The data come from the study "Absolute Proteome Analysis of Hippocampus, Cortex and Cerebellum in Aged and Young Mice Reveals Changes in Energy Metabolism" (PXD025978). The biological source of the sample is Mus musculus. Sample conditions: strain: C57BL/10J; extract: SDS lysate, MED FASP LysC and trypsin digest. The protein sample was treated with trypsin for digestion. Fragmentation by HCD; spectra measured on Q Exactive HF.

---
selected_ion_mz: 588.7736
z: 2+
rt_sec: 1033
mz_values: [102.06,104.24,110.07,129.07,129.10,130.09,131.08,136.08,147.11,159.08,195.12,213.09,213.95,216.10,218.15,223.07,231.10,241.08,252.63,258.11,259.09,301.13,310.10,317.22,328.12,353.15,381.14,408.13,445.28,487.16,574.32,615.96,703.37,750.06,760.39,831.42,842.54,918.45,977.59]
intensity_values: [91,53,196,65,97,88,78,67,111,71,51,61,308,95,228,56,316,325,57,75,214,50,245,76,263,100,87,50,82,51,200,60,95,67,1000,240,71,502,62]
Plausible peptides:
1. EESAGEEQVAK (prob. 0.99)
Mods: none
Formula: C47H77N13O22
Monoisotopic mass: 1175.5306 Da
Cleavages seen: 9 of 10
Protein: Neurofilament light polypeptide (Nefl, P08551)
Protein positions: 530-540
Order not shown by the fragments: none
Peak assignments: 102.06 [a1]; 129.07 [internal AG]; 129.10 [y1-H2O]; 130.09 [y1-NH3]; 131.08 [internal SA-CO]; 147.11 [y1]; 159.08 [internal SA]; 216.10 [internal SAG]; 218.15 [y2]; 231.10 [a2]; 241.08 [b2-H2O]; 258.11 [internal EQ]; 259.09 [b2]; 317.22 [y3]; 328.12 [b3-H2O]; 445.28 [y4]; 574.32 [y5]; 703.37 [y6]; 760.39 [y7]; 831.42 [y8]; 918.45 [y9]